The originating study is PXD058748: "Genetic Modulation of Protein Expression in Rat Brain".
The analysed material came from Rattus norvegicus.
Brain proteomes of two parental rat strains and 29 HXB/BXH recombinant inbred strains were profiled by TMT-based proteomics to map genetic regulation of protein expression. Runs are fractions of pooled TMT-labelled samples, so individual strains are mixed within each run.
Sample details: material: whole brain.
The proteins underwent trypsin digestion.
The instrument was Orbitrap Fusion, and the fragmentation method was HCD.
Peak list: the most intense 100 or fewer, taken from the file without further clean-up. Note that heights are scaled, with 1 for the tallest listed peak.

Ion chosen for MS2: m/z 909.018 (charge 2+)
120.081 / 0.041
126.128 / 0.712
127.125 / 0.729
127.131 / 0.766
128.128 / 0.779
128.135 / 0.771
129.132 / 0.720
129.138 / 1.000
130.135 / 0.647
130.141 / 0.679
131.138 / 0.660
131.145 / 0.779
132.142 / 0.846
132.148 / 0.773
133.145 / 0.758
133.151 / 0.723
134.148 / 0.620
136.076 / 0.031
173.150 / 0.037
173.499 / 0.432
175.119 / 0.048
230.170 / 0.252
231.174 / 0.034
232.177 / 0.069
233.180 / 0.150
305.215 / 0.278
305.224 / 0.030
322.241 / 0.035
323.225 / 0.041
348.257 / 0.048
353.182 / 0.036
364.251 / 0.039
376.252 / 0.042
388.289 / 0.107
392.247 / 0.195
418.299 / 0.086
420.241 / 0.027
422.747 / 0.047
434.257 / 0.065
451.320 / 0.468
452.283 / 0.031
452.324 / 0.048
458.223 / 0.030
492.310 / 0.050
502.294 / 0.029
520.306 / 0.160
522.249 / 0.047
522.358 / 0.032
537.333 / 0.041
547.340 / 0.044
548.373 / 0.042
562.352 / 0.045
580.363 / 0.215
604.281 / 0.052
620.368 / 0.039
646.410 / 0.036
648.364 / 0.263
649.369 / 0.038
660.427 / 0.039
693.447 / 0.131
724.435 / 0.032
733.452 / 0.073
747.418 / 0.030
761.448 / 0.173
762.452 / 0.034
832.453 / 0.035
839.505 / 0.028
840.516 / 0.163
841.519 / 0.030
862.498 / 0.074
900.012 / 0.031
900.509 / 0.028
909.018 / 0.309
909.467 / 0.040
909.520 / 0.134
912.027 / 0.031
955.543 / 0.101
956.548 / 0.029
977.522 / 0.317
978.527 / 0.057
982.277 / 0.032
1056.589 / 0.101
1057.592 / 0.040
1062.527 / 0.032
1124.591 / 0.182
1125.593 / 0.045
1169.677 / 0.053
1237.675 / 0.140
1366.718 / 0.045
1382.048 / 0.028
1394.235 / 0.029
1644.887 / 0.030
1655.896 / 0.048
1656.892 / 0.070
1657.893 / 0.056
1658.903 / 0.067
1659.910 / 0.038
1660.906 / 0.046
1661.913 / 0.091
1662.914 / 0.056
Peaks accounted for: 451.320 y1 +K(+304.21) | 580.363 y2 +E | 693.447 y3 +I | 840.516 y4 +F | 955.543 y5 +D | 1056.589 y6 +T | 1169.677 y7 +L | 392.247 b1 +(+304.21)-S | 520.306 b2 +Q | 648.364 b3 +Q | 761.448 b4 +L | 862.498 b5 +T | 977.522 b6 +D | 1124.591 b7 +F | 1237.675 b8 +I | 1366.718 b9 +E | 562.352 y2-H2O | 502.294 b2-H2O | 364.251 a1 | 492.310 a2 | 620.368 a3 | 733.452 a4 | 900.012 precursor-H2O++ | 909.018 precursor++ | 458.223 internal-QLTD | 120.081 immonium F | 305.215 intact tag | 126.128 reporter ion | 127.125 reporter ion | 127.131 reporter ion | 128.128 reporter ion | 128.135 reporter ion | 129.132 reporter ion | 129.138 reporter ion | 130.135 reporter ion | 130.141 reporter ion | 131.138 reporter ion | 131.145 reporter ion | 132.142 reporter ion | 132.148 reporter ion | 133.145 reporter ion | 133.151 reporter ion | 134.148 reporter ion | 452.324 y1 isotope | 649.369 b3 isotope | 762.452 b4 isotope | 841.519 y4 isotope | 900.509 precursor-H2O++ isotope | 909.520 precursor++ isotope | 956.548 y5 isotope | 978.527 b6 isotope | 1057.592 y6 isotope | 1125.593 b7 isotope
Putative IDs: {"(+304.21)-SQQLTDFIEK(+304.21)": "very high, 99%"}
Modifications: a TMTpro tag on the N-terminus and a TMTpro tag on K10; Bonds covered: 9 of 9; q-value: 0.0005